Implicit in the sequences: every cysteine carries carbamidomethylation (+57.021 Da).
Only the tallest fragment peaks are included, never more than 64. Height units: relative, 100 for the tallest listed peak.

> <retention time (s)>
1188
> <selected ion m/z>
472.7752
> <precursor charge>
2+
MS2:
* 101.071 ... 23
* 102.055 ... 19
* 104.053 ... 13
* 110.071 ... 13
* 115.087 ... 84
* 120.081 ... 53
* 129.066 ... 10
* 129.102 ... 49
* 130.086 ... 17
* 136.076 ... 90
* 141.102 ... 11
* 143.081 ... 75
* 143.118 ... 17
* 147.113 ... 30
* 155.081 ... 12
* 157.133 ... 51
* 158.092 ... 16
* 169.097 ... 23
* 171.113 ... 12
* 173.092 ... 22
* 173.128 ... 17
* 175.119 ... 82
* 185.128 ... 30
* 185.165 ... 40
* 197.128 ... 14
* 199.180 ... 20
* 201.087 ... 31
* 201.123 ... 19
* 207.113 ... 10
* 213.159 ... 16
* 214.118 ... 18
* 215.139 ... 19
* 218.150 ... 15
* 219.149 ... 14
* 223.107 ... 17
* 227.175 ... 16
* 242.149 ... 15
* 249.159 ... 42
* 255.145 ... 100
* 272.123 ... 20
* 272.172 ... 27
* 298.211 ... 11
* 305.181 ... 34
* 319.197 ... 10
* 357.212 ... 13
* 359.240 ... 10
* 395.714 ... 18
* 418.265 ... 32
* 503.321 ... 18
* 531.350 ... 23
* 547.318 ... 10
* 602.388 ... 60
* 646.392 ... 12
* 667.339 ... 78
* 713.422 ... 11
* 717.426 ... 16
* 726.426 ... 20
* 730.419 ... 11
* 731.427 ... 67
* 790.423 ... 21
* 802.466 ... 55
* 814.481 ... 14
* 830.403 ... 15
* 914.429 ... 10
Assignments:
102.055,Imm-E
115.087,a2
129.102,y1-H2O
130.086,y1-NH3
143.081,b2
147.113,y1
201.123,y2-NH3
214.118,b3
218.150,y2
272.123,int(AAE)
298.211,int(AIL)
305.181,y3
357.212,y7-H2O++
418.265,y4
531.350,y5
602.388,y6
713.422,y7-H2O
731.427,y7
802.466,y8
Candidate: AAAEAILSAK (almost certain)
Chemical formula: C41H73N11O14 | Calculated mass: 943.5338 Da | Error: +2.1 ppm | Explained intensity: 36% | Cleavages seen: 8 of 9 | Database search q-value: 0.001 | Precursor neutral mass: 943.536 Da | Residues the ladder does not order: none

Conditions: The sample: organism: Homo sapiens; material: ancient dental calculus; protein fraction: insoluble (GuHCl). Protease: trypsin.